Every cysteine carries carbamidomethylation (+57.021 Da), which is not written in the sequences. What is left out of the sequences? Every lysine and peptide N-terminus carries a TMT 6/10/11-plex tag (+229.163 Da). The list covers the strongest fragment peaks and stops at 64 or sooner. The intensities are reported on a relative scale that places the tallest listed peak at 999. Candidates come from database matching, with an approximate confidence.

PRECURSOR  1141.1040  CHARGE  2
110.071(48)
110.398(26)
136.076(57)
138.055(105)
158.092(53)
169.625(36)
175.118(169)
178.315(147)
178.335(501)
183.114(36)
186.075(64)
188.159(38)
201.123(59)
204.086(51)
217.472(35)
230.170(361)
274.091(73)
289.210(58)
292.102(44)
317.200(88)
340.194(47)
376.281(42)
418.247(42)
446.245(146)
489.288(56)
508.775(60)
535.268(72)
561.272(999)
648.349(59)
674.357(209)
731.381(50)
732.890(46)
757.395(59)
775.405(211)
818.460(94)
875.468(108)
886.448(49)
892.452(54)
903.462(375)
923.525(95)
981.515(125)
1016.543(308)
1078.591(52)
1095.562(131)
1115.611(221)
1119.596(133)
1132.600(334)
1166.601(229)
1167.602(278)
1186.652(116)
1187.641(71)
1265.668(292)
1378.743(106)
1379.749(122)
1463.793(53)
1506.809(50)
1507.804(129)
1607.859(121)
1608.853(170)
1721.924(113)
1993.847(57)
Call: SEDITQIVANYGLICVTR (confidence 99%)
Modifications: only the fixed ones; Formula: C96[13C]4H166N25[15N]O32S; Mass error: -2.3 ppm; Backbone bonds with an ion: 14 of 17
Peaks accounted for: 136.076 -> immonium Y; 158.092 -> y1-NH3; 175.118 -> y1; 183.114 -> internal VT-H2O; 201.123 -> internal VT; 230.170 -> cleaved tag; 289.210 -> a1; 317.200 -> b1; 418.247 -> a2; 446.245 -> b2; 535.268 -> y4; 561.272 -> b3; 648.349 -> y5; 674.357 -> b4; 757.395 -> b5-H2O; 775.405 -> b5; 818.460 -> y7; 875.468 -> a6; 903.462 -> b6; 981.515 -> y8; 1016.543 -> b7; 1095.562 -> y9; 1115.611 -> b8; 1132.600 -> p-NH3++; 1166.601 -> y10; 1167.602 -> y10 isotope; 1186.652 -> b9; 1265.668 -> y11; 1378.743 -> y12; 1379.749 -> y12 isotope; 1506.809 -> y13; 1607.859 -> y14; 1608.853 -> y14 isotope

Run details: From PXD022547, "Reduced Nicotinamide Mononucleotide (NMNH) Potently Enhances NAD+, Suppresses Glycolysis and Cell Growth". Sample: Homo sapiens. Sample details: material: cultured cells. Enzyme: trypsin. Instrument: Orbitrap Fusion Lumos, HCD.